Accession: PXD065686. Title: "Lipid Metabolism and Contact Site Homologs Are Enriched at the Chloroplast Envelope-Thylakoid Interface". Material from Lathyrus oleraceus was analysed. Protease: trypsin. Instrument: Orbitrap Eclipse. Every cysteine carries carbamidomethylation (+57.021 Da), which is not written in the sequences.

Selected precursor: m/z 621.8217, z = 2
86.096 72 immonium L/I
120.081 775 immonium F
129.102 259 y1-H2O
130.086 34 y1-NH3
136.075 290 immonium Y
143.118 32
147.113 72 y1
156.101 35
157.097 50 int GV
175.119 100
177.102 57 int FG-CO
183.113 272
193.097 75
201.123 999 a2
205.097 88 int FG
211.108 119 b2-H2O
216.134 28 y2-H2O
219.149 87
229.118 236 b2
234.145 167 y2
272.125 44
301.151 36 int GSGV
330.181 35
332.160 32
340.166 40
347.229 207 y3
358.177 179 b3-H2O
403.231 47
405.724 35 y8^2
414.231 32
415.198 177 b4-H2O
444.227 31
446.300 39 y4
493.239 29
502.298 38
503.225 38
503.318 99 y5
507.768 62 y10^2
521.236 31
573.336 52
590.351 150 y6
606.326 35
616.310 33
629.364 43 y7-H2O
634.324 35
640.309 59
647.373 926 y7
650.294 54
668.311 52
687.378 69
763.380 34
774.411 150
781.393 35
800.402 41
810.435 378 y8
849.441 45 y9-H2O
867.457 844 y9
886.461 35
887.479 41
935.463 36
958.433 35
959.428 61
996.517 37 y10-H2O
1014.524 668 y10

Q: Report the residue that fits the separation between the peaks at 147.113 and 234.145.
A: Gap: 87.032 | Match: serine (S) | Residue mass: 87.032

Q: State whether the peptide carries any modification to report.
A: No.

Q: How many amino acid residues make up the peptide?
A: 12 residues long.

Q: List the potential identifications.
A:
1. EVFGYGSGVLSK - 99%

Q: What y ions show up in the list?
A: y1, y2, y3, y4, y5, y6, y7, y8, y9 and y10.

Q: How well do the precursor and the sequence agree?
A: Error -0.3 ppm vs. calculated m/z 621.8219.